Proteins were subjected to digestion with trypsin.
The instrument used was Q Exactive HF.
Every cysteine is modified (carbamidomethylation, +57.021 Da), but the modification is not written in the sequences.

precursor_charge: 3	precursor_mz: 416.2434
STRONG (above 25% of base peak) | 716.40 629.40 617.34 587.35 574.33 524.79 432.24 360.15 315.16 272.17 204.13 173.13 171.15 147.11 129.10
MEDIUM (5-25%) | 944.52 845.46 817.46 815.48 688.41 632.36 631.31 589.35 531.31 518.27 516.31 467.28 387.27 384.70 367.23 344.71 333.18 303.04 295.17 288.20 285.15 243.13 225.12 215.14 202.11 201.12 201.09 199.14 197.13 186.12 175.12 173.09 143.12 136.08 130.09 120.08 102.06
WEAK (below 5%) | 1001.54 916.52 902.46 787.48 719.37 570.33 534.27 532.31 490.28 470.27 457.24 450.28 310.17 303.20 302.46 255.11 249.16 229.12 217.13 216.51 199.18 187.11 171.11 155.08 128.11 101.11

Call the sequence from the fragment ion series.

With m/z 416.2434 and charge 3+, the precursor has a neutral mass of 1245.708 Da.

y ions in order from the C-terminus, measured from water plus a proton (19.018):
y1 147.11: +128.09 = K
y2 204.13: +57.02 = G
y3 333.18: +129.05 = E
y4 432.24: +99.06 = V
y5 531.31: +99.07 = V
End of the y ladder to MH+: 715.41 = a gap, not read here

b fragments, read from the N-terminus, starting with one proton (1.007):
b2 199.14: +198.13 = a mass that would fit V + V
b4 470.27: +271.13 = a gap (could be D + R, in either order)
b5 617.34: +147.07 = F
b6 716.40: +99.06 = V
b7 815.48: +99.08 = V

Sequence with mass gaps: <198.13><271.13>FVVVEGK.

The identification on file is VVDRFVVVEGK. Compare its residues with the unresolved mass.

- VV: calculated 198.137, observed 198.13
- DR: calculated 271.128, observed 271.13
Total: 1245.708 Da calculated, 1245.708 Da from the precursor.

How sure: very strong, 99%
Interpreted peaks:
mz,ion
204.13,y2
171.15,a2
574.33,y10 2+
524.79,y9 2+
129.10,y1-H2O
716.40,b6
147.11,y1
617.34,b5
315.16,y3-H2O
432.24,y4
333.18,y3
186.12,y2-H2O
531.31,y5
815.48,b7
201.12,internal-VE-CO
130.09,y1-NH3
199.14,b2
120.08,F immonium
688.41,a6
102.06,E immonium
589.35,a5
467.28,y8 2+
518.27,internal-VDRF
187.11,y2-NH3
470.27,b4
787.48,a7
229.12,internal-VE
101.11,K immonium
916.52,y8-NH3